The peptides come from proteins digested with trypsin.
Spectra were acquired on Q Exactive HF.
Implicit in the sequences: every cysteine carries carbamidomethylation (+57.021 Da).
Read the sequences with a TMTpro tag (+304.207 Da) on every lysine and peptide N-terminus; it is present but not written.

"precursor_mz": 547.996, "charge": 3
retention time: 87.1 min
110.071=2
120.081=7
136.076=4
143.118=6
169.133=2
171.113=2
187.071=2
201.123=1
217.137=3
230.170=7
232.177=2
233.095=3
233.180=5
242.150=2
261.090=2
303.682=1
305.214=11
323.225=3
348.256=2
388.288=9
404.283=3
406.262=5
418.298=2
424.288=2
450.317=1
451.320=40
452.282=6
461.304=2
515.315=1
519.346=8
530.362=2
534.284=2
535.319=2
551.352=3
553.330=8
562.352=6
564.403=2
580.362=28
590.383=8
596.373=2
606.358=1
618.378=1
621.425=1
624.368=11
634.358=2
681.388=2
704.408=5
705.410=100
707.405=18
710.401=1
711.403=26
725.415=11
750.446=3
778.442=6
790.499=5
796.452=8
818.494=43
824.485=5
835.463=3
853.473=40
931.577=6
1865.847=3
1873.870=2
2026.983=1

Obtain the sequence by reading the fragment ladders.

Neutral mass 1640.966 Da (precursor m/z 547.996, 3+).

Starting from water plus a proton (19.018), the y series reads from the C-terminus:
y1 451.320: +432.302 = K(+304.21)
y2 580.362: +129.042 = E
y3 711.403: +131.041 = M
y4 824.485: +113.082 = L/I
Beyond the last y ion, up to the whole peptide (MH+): 817.49 = an unresolved gap

b ladder, starting at 1.007 for a proton, read from the N-terminus:
b1 406.262: +405.255 = T with the terminal +304.21
b2 519.346: +113.084 = L/I
b3 590.383: +71.037 = A
b4 705.410: +115.027 = D
b5 818.494: +113.084 = L/I
b6 931.577: +113.083 = L/I
Difference between MH+ less water and the last b ion: 692.39 = an unresolved gap

The peptide matched here is TLADIIMEK; its mass is calculated as 1640.967 Da. Caveat: nothing in these steps tells L from I.

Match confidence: 0.99
Matched peaks:
451.320 → y1 +K
580.362 → y2 +E
711.403 → y3 +M
824.485 → y4 +I
406.262 → b1 +T
519.346 → b2 +L
590.383 → b3 +A
705.410 → b4 +D
818.494 → b5 +I
931.577 → b6 +I
562.352 → y2-18
790.499 → a5
187.071 → int AD
233.095 → int ME-28
261.090 → int ME
305.214 → whole tag